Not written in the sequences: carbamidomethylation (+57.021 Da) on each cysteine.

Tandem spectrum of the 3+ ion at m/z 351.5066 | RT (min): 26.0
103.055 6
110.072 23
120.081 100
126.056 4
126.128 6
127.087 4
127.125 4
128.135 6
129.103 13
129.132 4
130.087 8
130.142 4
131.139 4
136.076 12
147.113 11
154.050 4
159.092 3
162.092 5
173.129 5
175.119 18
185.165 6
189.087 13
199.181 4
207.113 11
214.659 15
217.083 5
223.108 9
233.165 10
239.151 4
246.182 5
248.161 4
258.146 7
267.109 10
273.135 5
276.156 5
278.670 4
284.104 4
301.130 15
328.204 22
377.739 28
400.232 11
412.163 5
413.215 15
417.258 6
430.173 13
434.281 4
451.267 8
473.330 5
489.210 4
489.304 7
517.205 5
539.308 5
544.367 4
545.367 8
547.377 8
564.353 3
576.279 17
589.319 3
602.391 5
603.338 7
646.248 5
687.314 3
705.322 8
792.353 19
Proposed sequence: LFSEYHEK
ID confidence: 99%
Monoisotopic mass: 1051.4975 Da
Precursor mass error: +0.5 ppm
Explained intensity: 55%
Bond coverage: 6 of 7
Species: Homo sapiens
Annotated peaks: H immonium (110.072) | F immonium (120.081) | y_1-H2O+ (129.103) | y_1-NH3+ (130.087) | Y immonium (136.076) | y_1+ (147.113) | internal SE-CO (189.087) | y_3++ (207.113) | internal SE (217.083) | a_2+ (233.165) | y_2-H2O+ (258.146) | internal HE (267.109) | internal YH-CO (273.135) | y_2+ (276.156) | internal YH (301.130) | internal EYH-H2O (412.163) | y_3+ (413.215) | internal EYH (430.173) | internal SEYH (517.205) | y_4+ (576.279) | y_5-H2O+ (687.314) | y_5+ (705.322) | y_6+ (792.353)

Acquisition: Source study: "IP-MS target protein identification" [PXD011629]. Digestion: trypsin. Fragmentation used: HCD.